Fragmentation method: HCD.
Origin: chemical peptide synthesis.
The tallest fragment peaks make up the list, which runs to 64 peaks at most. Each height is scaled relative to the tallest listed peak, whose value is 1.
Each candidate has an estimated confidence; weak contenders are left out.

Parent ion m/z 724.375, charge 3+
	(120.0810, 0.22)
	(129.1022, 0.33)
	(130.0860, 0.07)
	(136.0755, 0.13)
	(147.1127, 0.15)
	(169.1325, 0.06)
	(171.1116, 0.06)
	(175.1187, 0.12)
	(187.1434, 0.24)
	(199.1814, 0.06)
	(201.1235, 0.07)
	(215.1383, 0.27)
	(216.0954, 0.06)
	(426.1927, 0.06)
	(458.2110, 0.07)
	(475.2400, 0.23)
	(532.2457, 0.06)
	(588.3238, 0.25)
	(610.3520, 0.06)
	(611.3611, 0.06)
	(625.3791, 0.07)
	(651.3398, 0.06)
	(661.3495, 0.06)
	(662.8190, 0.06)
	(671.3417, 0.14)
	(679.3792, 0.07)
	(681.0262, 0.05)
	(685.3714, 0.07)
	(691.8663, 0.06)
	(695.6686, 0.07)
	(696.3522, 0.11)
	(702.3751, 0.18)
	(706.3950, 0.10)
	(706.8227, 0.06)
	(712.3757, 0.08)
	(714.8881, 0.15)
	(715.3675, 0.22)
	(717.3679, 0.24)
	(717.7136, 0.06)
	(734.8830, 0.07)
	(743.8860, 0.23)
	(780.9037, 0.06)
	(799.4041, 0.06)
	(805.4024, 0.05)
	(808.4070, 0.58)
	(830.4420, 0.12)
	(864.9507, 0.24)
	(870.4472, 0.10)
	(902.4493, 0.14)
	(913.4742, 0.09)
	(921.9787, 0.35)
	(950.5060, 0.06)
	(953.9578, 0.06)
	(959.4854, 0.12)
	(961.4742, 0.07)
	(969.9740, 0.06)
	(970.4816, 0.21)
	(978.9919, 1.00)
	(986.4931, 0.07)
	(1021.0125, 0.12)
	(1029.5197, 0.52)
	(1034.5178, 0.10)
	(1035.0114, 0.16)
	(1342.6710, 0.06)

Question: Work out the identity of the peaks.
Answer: 175.12 = y1, 475.24 = y3, 588.32 = y4, 717.37 = y5, 830.44 = y6, 959.49 = y7, 743.89 = y11++, 808.41 = y12++, 864.95 = y13++, 921.98 = y14++, 978.99 = y15++, 1029.52 = y16++, 215.14 = b2, 970.48 = b8, 671.34 = b11++, 458.21 = y3-NH3, 734.88 = y11-H2O++, 799.40 = y12-H2O++, 969.97 = y15-H2O++, 1021.01 = y16-NH3++, 426.19 = b4-NH3, 662.82 = b11-NH3++, 187.14 = a2

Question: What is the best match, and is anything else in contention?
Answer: LTNNLEERIEELEIWNR (near certain)